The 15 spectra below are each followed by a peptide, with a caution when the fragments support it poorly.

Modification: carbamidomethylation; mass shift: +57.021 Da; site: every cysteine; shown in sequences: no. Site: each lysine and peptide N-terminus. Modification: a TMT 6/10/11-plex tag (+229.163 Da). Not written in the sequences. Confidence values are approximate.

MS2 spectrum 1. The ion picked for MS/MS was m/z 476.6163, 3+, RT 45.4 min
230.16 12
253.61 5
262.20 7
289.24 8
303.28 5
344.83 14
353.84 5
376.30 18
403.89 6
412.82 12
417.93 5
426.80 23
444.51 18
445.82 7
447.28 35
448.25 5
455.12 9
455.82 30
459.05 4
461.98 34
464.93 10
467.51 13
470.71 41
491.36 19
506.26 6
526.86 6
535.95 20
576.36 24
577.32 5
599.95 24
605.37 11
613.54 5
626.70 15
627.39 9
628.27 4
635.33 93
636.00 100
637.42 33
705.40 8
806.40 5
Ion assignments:
- y1, 376.30
- y2, 447.28
- y3, 576.36
- y5, 806.40
- y5^2+, 403.89
- b2^2+, 262.20
- b5^2+, 426.80
- b6^2+, 491.36
- b7^2+, 526.86
- b2-17, 506.26
- b3-17, 605.37
- b5-18^2+, 417.93
- precursor-18^3+, 470.71
- y2 M+1, 448.25
- y3 M+1, 577.32
Leading candidate: HRVTEEAK
Probability: 0.99
Mass error: -1.9 ppm
Share of listed intensity explained: 30%
Protein's organism: Rattus norvegicus
Precursor neutral mass: 1426.827 Da
Order taken from the database: H1-R2, T4-E5

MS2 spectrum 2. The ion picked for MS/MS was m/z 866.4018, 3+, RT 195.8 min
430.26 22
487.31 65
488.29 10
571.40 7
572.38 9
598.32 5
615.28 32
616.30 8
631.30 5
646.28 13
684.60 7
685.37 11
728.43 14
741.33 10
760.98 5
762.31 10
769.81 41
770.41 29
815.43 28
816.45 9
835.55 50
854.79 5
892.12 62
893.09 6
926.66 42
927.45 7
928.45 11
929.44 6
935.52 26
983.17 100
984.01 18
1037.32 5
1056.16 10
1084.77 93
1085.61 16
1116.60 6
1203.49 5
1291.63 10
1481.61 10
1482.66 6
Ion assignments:
- y4, 430.26
- y5, 487.31
- y6, 615.28
- y7, 728.43
- y8, 815.43
- y9, 928.45
- y11, 1116.60
- b3, 631.30
- b4, 762.31
- b6, 1037.32
- b10, 1481.61
- b10^2+, 741.33
- b11^2+, 769.81
- b12^2+, 835.55
- b13^2+, 892.12
- b14^2+, 935.52
- b16^2+, 1056.16
- b17^2+, 1084.77
- y6-17, 598.32
- b11-18^2+, 760.98
- b14-18^2+, 926.66
- b15-18^2+, 983.17
- y5 M+1, 488.29
- y6 M+1, 616.30
- y8 M+1, 816.45
- y9 M+1, 929.44
- b10 M+1, 1482.66
Leading candidate: CQLMDCSEDLGMLSIQGPASR
Probability: 0.99
Mass error: -4.6 ppm
Share of listed intensity explained: 83%
Protein's organism: Rattus norvegicus
Precursor neutral mass: 2596.184 Da
Order taken from the database: C1-L3, D5-C6, S7-L10, P18-R21

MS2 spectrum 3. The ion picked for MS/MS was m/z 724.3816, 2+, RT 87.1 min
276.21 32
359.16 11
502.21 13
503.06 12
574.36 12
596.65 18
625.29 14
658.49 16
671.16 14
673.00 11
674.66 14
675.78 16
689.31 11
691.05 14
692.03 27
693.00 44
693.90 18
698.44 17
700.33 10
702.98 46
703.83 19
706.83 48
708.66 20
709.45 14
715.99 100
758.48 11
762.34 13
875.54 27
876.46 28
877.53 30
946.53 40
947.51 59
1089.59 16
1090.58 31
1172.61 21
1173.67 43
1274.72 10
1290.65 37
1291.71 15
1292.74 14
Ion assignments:
- y2, 276.21
- y4, 502.21
- y11, 1089.59
- b1, 359.16
- b6, 762.34
- b7, 875.54
- b8, 946.53
- b10, 1172.61
Leading candidate: ESSGTALAPETR
Probability: 0.99
Mass error: -2.1 ppm
Share of listed intensity explained: 18%
Protein's organism: Rattus norvegicus
Precursor neutral mass: 1446.749 Da
Order taken from the database: S2-A6, P9-E10, T11-R12

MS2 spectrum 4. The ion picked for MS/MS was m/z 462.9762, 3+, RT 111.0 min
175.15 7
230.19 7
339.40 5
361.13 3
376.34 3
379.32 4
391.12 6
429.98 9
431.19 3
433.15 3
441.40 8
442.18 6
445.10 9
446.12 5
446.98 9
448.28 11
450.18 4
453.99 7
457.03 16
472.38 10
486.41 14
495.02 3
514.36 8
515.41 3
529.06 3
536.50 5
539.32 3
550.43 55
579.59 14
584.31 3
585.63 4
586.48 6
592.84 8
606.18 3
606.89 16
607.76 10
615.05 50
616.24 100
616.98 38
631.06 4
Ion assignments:
- y1, 175.15
- b4^2+, 429.98
- b5^2+, 486.41
- b6^2+, 550.43
- b7^2+, 606.89
- precursor-18^3+, 457.03
Leading candidate: GLKTLQIR
Probability: 0.90
Mass error: -4.1 ppm
Share of listed intensity explained: 24%
Protein's organism: Rattus norvegicus
Precursor neutral mass: 1385.907 Da
Order taken from the database: G1-T4

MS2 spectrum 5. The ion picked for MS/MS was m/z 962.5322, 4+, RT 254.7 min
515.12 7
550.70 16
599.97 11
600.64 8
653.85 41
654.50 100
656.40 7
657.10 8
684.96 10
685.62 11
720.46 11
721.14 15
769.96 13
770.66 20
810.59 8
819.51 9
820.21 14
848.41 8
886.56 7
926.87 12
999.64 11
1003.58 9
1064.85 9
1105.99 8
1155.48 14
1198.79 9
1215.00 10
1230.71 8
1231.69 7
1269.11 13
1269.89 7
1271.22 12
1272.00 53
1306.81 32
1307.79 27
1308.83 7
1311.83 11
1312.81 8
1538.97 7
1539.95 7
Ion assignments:
- y8, 886.56
- y9, 999.64
- y12, 1306.81
- y12^2+, 653.85
- y20^2+, 1105.99
- y21^2+, 1155.48
- y24^2+, 1269.11
- b9^2+, 515.12
- b11, 1198.79
- b11^2+, 599.97
- b12, 1311.83
- b12^2+, 656.40
- b13^2+, 684.96
- b14^2+, 720.46
- b15, 1538.97
- b16^2+, 819.51
- b18^2+, 926.87
- b23^2+, 1215.00
- b24^2+, 1271.22
- y12 M+1, 1307.79
- b12 M+1, 1312.81
- b15 M+1, 1539.95
Leading candidate: AGTATGQIVAVIGAVVDVQFDEGLPPILNALEVQGR
Probability: 0.60
Precursor neutral mass: 3846.100 Da

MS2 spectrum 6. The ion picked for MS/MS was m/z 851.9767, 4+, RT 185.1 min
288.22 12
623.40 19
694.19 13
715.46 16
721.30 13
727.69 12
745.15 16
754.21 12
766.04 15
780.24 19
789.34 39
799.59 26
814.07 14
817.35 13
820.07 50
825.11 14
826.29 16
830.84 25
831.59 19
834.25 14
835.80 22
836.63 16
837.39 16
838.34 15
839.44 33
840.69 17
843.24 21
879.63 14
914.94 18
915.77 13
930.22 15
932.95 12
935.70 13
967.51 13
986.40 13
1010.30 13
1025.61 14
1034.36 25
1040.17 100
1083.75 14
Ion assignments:
- y2, 288.22
- y7, 817.35
- y14^2+, 789.34
- b7^2+, 623.40
- b9^2+, 715.46
- b10^2+, 766.04
- b13^2+, 914.94
- b16^3+, 727.69
- b12^2+ or y16-18^2+, 879.63
- b15^2+ or b25^3+, 1040.17
Leading candidate: LSKEETVLATVQALHTASHLSQQADLR
Probability: 0.99
Mass error: -1.5 ppm
Share of listed intensity explained: 32%
Protein's organism: Rattus norvegicus
Precursor neutral mass: 3403.878 Da
Order taken from the database: L1-V7, L8-A9, V11-A13, L14-T16, A17-L20, S21-D25, L26-R27

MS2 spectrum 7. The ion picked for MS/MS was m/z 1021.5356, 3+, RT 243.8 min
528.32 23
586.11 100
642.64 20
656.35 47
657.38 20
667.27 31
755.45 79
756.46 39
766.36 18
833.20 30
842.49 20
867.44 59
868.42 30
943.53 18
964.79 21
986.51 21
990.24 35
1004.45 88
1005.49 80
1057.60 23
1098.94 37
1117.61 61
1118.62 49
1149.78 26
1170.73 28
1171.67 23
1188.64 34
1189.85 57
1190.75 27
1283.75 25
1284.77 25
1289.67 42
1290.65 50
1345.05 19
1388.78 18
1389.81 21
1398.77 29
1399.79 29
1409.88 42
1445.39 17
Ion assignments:
- y5, 667.27
- y6, 766.36
- y7, 867.44
- y8, 1004.45
- y9, 1117.61
- y10, 1188.64
- y11, 1289.67
- y12, 1388.78
- y14^2+, 833.20
- b3, 528.32
- b4, 656.35
- b5, 755.45
- b6, 842.49
- b7, 943.53
- b8, 1057.60
- b9, 1170.73
- b10, 1283.75
- b11, 1398.77
- b18^2+, 1098.94
- b22^2+, 1345.05
- y8-18, 986.51
- b16-18^2+, 964.79
- b20-18^2+, 1189.85
- b4 M+1, 657.38
- b5 M+1, 756.46
- y7 M+1, 868.42
- y9 M+1, 1118.62
- b9 M+1, 1171.67
- b10 M+1, 1284.77
- b11 M+1, 1399.79
Leading candidate: NLAQVSTNLLDFEVTALHTVYEEAR
Probability: 0.99
Mass error: -2.4 ppm
Share of listed intensity explained: 71%
Protein's organism: Rattus norvegicus
Precursor neutral mass: 3061.585 Da
Order taken from the database: N1-A3, F12-E13, Y21-E22, E23-R25

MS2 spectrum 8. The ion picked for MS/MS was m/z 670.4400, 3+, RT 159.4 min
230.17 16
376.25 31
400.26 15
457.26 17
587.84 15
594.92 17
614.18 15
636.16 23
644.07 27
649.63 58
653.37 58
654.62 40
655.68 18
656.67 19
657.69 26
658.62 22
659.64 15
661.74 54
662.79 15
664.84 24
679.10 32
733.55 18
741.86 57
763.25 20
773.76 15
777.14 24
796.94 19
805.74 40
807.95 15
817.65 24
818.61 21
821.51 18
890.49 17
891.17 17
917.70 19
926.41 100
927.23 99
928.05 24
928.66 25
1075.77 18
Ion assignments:
- y1, 376.25
- y2, 733.55
- y4, 917.70
- y6, 1075.77
- y7^2+, 594.92
- y9^2+, 679.10
- y11^2+, 777.14
- y12^2+, 805.74
- b2, 400.26
- b3, 457.26
- b5, 653.37
- b7, 821.51
- b13^2+, 817.65
Leading candidate: GIGPVPAITGALKK
Probability: 0.99
Mass error: -1.8 ppm
Share of listed intensity explained: 29%
Protein's organism: Rattus norvegicus
Precursor neutral mass: 2008.298 Da
Order taken from the database: G1-I2, P4-V5, P6-A7, T9-G10, A11-L12

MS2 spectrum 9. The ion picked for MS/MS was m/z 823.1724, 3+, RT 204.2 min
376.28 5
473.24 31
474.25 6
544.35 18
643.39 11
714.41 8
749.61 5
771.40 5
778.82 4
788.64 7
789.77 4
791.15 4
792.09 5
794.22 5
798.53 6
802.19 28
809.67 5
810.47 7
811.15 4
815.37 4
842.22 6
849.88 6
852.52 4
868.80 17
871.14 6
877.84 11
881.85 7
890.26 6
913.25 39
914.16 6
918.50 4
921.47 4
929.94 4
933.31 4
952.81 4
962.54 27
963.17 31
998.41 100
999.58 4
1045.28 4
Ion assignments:
- y1, 376.28
- y2, 473.24
- y3, 544.35
- y4, 643.39
- y5, 714.41
- b13^2+, 798.53
- b14^2+, 842.22
- b15^2+, 877.84
- b16^2+, 913.25
- b17^2+, 962.54
- b18^2+, 998.41
- b15-18^2+, 868.80
- y2 M+1, 474.25
Leading candidate: LVHPNVIAPLLQASAAVAPK
Probability: 0.90
Mass error: -5.6 ppm
Share of listed intensity explained: 61%
Protein's organism: Rattus norvegicus
Precursor neutral mass: 2466.495 Da
Order taken from the database: L1-A13

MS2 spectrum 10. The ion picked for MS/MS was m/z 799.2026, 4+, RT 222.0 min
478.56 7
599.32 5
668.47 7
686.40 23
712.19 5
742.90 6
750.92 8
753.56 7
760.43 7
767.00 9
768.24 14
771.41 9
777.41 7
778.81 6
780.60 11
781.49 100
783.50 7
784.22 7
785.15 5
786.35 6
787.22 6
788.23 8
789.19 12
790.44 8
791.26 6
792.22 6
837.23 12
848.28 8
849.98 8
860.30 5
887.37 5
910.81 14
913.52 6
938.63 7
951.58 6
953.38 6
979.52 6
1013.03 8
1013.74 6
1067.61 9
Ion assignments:
- y15^2+, 951.58
- b10^2+, 848.28
- b11^2+, 913.52
- b13^2+, 1013.03
- y7-17, 938.63
- b3-18, 781.49
- a3, 771.41
Leading candidate: KLVQTTYECLMQAVDAVKPGVR
Probability: 0.90
Mass error: -5.0 ppm
Share of listed intensity explained: 35%
Protein's organism: Rattus norvegicus
Precursor neutral mass: 3192.781 Da
Order taken from the database: K1-Y7, E8-L10, Q12-A13, V14-R22

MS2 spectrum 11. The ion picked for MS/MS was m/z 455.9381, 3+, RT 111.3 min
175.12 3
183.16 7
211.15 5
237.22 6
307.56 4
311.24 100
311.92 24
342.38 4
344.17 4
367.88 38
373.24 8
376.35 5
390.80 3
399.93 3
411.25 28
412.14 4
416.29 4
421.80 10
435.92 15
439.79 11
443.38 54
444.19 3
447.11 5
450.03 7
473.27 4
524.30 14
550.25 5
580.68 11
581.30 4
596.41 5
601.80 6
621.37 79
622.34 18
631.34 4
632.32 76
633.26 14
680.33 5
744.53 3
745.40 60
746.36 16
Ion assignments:
- y1, 175.12
- y3, 411.25
- y4, 524.30
- y5, 621.37
- y5^2+, 311.24
- y6^2+, 367.88
- b2, 416.29
- b4, 632.32
- b5, 745.40
- b5^2+, 373.24
- b6^2+, 421.80
- b9^2+, 596.41
- y3 M+1, 412.14
- y5 M+1, 622.34
- b4 M+1, 633.26
- b5 M+1, 746.36
Leading candidate: SVSELPIVHR
Probability: 0.99
Mass error: -4.0 ppm
Share of listed intensity explained: 70%
Precursor neutral mass: 1364.792 Da
Order taken from the database: S1-V2, S3-E4, V8-H9

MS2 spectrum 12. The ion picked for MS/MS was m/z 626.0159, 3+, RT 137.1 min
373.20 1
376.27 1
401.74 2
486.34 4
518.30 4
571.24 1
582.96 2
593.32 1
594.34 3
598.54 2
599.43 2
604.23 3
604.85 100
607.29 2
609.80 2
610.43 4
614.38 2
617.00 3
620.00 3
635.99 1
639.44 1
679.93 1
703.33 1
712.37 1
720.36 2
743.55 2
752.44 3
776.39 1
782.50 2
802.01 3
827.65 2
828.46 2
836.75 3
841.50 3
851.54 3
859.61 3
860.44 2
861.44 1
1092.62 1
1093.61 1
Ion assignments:
- y7, 841.50
- b4^2+, 518.30
- b8^2+, 752.44
- b9^2+, 802.01
- b10^2+, 851.54
Leading candidate: KM[Oxidation]WDELPEVVR
Probability: 0.90
Mass error: -3.8 ppm
Share of listed intensity explained: 9%
Protein's organism: Rattus norvegicus
Precursor neutral mass: 1875.026 Da
Order taken from the database: K1-D4, E5-E8

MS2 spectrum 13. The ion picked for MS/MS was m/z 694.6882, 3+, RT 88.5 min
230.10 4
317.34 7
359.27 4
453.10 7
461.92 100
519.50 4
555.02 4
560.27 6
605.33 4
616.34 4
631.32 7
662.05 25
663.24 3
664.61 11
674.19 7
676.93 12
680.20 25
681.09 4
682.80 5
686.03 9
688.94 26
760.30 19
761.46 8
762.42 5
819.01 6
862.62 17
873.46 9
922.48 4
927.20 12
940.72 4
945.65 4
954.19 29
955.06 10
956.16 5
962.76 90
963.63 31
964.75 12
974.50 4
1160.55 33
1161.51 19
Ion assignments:
- y3^2+, 317.34
- y5, 922.48
- y5^2+, 461.92
- y6^2+, 519.50
- y7^2+, 555.02
- y8^2+, 605.33
- y9^2+, 662.05
- y12^2+, 819.01
- y13^2+, 862.62
- b1, 359.27
- b3, 560.27
- b4, 631.32
- b5, 760.30
- b6, 873.46
- b7, 974.50
- b9, 1160.55
- y3-17, 616.34
- b13-18^2+, 945.65
- precursor-18^3+, 688.94
- b5 M+1, 761.46
- b9 M+1, 1161.51
Leading candidate: ESNAELTADCETKR
Probability: 0.99
Mass error: -1.8 ppm
Share of listed intensity explained: 52%
Precursor neutral mass: 2081.043 Da
Order taken from the database: C10-E11, T12-R14

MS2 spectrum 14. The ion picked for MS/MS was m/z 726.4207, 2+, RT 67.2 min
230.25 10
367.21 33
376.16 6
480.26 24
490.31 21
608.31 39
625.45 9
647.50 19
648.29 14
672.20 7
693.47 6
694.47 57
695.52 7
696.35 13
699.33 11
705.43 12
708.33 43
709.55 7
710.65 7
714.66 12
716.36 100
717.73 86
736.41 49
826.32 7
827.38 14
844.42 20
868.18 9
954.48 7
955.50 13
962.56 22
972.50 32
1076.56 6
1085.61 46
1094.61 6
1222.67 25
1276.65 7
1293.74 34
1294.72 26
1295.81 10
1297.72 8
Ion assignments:
- y1, 376.16
- y2, 490.31
- y4, 716.36
- y5, 844.42
- y6, 972.50
- y7, 1085.61
- b1, 367.21
- b2, 480.26
- b3, 608.31
- b4, 736.41
- b6, 962.56
- b7, 1076.56
- y4-17, 699.33
- y5-18, 826.32
- y5-17, 827.38
- y6-18, 954.48
- y6-17, 955.50
- precursor-18^2+, 717.73
Leading candidate: HLQQPENK
Probability: 0.99
Mass error: -2.0 ppm
Share of listed intensity explained: 61%
Precursor neutral mass: 1450.827 Da
Order taken from the database: P5-E6

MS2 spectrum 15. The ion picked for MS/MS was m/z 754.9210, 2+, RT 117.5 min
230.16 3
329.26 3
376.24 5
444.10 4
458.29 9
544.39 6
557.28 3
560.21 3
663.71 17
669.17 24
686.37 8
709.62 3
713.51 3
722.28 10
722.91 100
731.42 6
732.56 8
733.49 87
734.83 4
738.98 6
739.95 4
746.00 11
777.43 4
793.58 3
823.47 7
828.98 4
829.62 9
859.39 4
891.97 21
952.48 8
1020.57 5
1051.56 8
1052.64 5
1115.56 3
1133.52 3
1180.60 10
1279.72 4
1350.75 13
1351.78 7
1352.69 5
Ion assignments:
- y1, 376.24
- y5, 823.47
- y6, 952.48
- y7, 1051.56
- y8, 1180.60
- b1, 329.26
- b2, 458.29
- b3, 557.28
- b4, 686.37
- b7, 1020.57
- b8, 1133.52
- b8-18, 1115.56
- precursor-18^2+, 746.00
- y7 M+1, 1052.64
Leading candidate: VEVECSSLK
Probability: 0.99
Mass error: -3.1 ppm
Share of listed intensity explained: 20%
Protein's organism: Rattus norvegicus
Precursor neutral mass: 1507.827 Da
Order taken from the database: C5-S7

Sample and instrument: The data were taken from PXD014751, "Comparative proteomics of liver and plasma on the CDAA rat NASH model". The sample originates from Rattus norvegicus. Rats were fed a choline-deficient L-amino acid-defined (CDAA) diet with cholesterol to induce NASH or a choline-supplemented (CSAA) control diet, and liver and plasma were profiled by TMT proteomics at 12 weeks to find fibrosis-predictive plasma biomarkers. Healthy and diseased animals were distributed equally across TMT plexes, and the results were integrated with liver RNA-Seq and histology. Sample details: strain: Han Wistar (RjHan:WI); time: 12 weeks on diet; diet: CDAA and CSAA animals mixed in one TMT plex. Digested with trypsin. For these measurements the instrument was Orbitrap Fusion Lumos and fragmentation was done by CID. Fragment masses are of low resolution, good to about 0.5 m/z.